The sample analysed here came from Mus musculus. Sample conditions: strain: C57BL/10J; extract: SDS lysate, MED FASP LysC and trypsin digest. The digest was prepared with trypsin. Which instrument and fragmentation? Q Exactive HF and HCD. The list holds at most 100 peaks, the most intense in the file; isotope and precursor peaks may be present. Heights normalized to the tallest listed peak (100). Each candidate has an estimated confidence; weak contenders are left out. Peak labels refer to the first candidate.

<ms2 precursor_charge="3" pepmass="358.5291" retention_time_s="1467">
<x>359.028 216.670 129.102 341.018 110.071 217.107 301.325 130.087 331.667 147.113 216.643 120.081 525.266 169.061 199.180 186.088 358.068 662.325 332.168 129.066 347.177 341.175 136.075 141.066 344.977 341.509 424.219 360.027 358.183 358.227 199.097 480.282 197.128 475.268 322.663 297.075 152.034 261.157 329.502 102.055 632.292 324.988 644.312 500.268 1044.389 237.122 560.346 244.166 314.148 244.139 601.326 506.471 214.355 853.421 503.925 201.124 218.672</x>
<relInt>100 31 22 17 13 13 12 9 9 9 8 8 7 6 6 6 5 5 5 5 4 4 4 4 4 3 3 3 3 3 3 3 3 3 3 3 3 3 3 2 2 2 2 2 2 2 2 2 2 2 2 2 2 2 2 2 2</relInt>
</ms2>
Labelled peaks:
y1 +K	147.113
y2 +N	261.157
y3 +Y	424.219
y4 +T	525.266
y5 +H	662.325
y5 2+	331.667
b2 +GQ	186.088
y1-H2O	129.102
y1-NH3	130.087
y5-H2O	644.312
y5-H2O 2+	322.663
y8-NH3 2+	500.268
b2-NH3	169.061
immonium H	110.071
immonium Y	136.075
y5 2+ isotope	332.168
Candidates:
1) GQLIHTYNK (near certain, 99%)
Modifications: none
Formula: C48H76N14O14
Theoretical neutral mass: 1072.5665 Da
Cleavages seen: 6 of 8